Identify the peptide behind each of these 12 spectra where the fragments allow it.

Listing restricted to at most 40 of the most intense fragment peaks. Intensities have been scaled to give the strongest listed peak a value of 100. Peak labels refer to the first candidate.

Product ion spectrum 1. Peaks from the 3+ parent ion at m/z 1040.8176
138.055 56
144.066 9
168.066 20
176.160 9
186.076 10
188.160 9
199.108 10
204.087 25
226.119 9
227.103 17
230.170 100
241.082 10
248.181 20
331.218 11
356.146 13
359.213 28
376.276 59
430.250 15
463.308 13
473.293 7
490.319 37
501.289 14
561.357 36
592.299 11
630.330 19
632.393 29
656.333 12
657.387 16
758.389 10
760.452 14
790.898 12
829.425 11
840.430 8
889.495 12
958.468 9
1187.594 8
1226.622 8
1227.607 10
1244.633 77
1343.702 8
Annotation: no assignments
Proposed sequence: unidentified

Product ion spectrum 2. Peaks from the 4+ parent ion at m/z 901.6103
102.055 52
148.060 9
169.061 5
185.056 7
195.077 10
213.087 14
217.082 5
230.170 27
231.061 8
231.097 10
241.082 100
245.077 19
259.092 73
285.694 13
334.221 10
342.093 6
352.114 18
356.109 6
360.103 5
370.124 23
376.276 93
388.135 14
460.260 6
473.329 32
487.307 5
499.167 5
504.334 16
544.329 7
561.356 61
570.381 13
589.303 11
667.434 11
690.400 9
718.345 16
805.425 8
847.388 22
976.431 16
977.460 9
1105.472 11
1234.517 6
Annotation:
- immonium E, 102.055
- intact tag, 230.170
- internal EDD-H2O, 342.093
- internal EDD, 360.103
- internal EEE-H2O, 370.124
- y1, 376.276
- internal EEE, 388.135
- b2, 460.260
- y2-NH3, 487.307
- y2, 504.334
- y3-NH3, 544.329
- y3, 561.356
- b3, 589.303
- y4, 690.400
- b4, 718.345
- y5, 805.425
- b5, 847.388
- b6, 976.431
- b7, 1105.472
- b8, 1234.517
Proposed sequence: [TMT6plex]-TEEEEEEEEEEEEDDEEEEGDDEGQK[TMT6plex] with an M+1 precursor, 0.99
Backbone bonds with an ion: 12 of 25

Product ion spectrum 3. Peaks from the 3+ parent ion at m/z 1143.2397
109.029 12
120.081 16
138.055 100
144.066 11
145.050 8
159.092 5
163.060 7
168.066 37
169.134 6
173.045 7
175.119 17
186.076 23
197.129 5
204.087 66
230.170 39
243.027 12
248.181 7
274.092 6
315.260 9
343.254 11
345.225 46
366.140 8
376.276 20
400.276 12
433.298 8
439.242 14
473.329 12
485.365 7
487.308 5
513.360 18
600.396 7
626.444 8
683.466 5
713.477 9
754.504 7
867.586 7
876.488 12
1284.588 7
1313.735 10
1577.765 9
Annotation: no assignments
Proposed sequence: none found

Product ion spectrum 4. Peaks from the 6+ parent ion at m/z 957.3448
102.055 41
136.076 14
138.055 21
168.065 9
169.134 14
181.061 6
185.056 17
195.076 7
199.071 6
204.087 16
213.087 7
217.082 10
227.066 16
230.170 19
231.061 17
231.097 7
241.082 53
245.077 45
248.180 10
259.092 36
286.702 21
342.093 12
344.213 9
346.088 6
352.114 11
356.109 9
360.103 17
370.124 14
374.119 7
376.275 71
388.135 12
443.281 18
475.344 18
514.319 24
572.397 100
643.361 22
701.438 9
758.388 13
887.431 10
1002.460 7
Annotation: no assignments
Proposed sequence: no confident match

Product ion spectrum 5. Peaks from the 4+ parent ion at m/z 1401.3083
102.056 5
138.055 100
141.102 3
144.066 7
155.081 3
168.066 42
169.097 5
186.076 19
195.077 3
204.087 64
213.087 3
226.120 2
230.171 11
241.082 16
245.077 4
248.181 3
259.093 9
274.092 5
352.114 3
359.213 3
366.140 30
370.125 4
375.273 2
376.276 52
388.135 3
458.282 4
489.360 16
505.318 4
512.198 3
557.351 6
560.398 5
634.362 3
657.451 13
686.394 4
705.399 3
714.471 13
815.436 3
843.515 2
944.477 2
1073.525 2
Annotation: no assignments
Proposed sequence: not identified

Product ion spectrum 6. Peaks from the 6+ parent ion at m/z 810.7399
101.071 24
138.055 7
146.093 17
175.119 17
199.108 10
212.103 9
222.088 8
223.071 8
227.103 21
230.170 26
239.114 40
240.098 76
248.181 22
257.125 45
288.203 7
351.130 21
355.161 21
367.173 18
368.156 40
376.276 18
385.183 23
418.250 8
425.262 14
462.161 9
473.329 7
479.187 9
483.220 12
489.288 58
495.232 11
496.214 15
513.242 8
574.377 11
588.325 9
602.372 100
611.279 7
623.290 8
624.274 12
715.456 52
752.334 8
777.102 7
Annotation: no assignments
Proposed sequence: none found

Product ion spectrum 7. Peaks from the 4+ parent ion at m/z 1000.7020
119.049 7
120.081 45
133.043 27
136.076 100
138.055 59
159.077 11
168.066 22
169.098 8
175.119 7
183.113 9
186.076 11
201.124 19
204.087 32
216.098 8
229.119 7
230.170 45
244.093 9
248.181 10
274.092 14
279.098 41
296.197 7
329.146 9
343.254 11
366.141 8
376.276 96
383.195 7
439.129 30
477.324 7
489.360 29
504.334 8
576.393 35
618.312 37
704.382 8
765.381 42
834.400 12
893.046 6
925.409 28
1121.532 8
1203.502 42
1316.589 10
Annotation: no assignments
Proposed sequence: unassigned

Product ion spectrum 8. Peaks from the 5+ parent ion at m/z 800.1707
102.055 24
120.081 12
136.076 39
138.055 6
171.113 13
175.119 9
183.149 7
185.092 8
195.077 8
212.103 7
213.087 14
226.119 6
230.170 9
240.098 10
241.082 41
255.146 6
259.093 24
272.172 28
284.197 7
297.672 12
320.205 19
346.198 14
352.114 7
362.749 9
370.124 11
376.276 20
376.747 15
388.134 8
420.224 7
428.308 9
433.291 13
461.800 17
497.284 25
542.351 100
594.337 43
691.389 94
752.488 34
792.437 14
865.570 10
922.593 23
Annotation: no assignments
Proposed sequence: no reliable match

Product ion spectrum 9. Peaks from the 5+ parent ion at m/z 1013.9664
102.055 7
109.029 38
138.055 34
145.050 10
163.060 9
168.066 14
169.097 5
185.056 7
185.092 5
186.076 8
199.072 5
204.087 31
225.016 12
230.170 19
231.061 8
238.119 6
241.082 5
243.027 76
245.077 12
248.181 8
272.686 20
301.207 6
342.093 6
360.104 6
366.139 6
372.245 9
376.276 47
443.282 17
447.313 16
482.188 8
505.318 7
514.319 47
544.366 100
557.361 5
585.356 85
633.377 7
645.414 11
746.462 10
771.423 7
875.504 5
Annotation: no assignments
Proposed sequence: unassigned

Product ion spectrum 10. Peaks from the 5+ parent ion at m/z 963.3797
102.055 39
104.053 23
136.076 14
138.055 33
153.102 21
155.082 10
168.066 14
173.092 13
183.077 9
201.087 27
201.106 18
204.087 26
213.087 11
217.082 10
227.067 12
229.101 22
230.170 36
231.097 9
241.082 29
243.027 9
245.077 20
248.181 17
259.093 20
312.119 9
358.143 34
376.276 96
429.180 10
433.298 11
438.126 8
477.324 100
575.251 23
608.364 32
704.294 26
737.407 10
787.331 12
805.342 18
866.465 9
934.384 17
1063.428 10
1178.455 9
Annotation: no assignments
Proposed sequence: no reliable match

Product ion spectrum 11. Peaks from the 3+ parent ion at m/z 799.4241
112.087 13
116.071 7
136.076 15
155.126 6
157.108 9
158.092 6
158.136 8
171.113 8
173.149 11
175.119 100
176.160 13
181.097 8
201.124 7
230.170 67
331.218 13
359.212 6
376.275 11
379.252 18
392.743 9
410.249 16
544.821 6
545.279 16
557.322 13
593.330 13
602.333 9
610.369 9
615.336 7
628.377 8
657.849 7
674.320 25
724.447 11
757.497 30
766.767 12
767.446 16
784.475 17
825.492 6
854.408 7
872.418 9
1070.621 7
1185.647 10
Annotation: no assignments
Proposed sequence: none found

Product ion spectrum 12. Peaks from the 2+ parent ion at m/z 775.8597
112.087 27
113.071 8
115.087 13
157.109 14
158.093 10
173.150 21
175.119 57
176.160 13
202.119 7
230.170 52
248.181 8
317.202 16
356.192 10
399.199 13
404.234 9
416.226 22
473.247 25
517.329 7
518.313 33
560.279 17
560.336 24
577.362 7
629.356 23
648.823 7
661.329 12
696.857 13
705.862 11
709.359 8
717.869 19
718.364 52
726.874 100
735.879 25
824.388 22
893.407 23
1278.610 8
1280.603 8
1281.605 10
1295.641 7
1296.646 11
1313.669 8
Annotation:
- immonium R-NH3, 112.087
- y1-H2O, 157.109
- y1-NH3, 158.093
- y1, 175.119
- intact tag, 230.170
- b1, 317.202
- y4-NH3, 399.199
- b2, 404.234
- y4, 416.226
- y5, 473.247
- y6, 560.279
- b3, 560.336
- b4-H3PO4, 629.356
- y7, 661.329
- precursor-H3PO4++, 726.874
- y8, 824.388
- y9-H3PO4, 893.407
Proposed sequence: [TMT6plex]-SSRS[Phospho]YTSGPGSR, 0.98
Backbone bonds with an ion: 9 of 11

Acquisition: The sample was prepared from Homo sapiens. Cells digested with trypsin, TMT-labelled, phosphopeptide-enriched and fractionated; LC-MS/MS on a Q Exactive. Note that the instrument was Q Exactive.